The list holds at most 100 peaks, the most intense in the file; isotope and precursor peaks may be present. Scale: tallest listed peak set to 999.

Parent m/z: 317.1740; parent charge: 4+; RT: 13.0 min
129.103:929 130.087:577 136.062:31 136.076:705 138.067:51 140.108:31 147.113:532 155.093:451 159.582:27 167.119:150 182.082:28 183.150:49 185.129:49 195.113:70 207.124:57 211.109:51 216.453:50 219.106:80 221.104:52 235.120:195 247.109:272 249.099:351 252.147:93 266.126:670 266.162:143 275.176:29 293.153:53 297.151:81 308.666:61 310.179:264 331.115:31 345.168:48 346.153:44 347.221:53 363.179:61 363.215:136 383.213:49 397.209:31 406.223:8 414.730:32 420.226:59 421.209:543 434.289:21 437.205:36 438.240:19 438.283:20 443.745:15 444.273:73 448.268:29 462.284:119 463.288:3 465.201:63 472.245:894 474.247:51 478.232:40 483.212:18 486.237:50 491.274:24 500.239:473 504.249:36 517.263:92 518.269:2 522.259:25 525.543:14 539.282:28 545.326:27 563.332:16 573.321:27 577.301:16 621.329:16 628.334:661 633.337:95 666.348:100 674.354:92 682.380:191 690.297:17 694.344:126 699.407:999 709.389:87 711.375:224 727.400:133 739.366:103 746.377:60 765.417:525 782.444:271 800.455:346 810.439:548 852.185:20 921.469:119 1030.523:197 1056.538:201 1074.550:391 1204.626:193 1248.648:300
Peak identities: y(1) +K = 147.113 | y(2) +Y = 310.179 | y(3) +Q = 438.240 | y(4) +T = 539.282 | b(2) +HQ = 266.126 | b(3) +P = 363.179 | b(4) +H = 500.239 | b(5) +K = 628.334 | b(6) +V = 727.400 | b(7)++ +T = 414.730 | y(1)-H2O = 129.103 | y(1)-NH3 = 130.087 | y(2)-NH3 = 293.153 | y(3)-H2O = 420.226 | y(3)-NH3 = 421.209 | y(3)-NH3++ = 211.109 | y(4)-NH3 = 522.259 | y(5)-NH3 = 621.329 | y(7)-NH3++ = 443.745 | b(2)-NH3 = 249.099 | b(3)-H2O = 345.168 | b(3)-NH3 = 346.153 | b(4)-NH3 = 483.212 | b(6)-H2O = 709.389 | b(7)-H2O = 810.439 | a(4) = 472.245 | a(6) = 699.407 | int(PHK) = 363.215 | int(PHKV) = 462.284 | int(QPHK) = 491.274 | int(PHKVT) = 563.332 | imm. Y = 136.076 | int(PHKV) M+1 = 463.288
Peptide call: HQPHKVTQYK
Confidence in the match: firm, 99%
Alternatives: nothing close
Mods: none | Formula: C57H88N18O15 | Monoisotopic mass: 1264.6677 Da | Mass error: -0.6 ppm | Bond coverage: 8 of 9

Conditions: The sample derives from Homo sapiens. Sample details: material: lung tumor tissue; clinical group: non-small cell lung carcinoma; extract: MHC class I immunoprecipitation (W6/32), eluted peptides. These peptides were analyzed without prior protease digestion. Measured on orbitrap.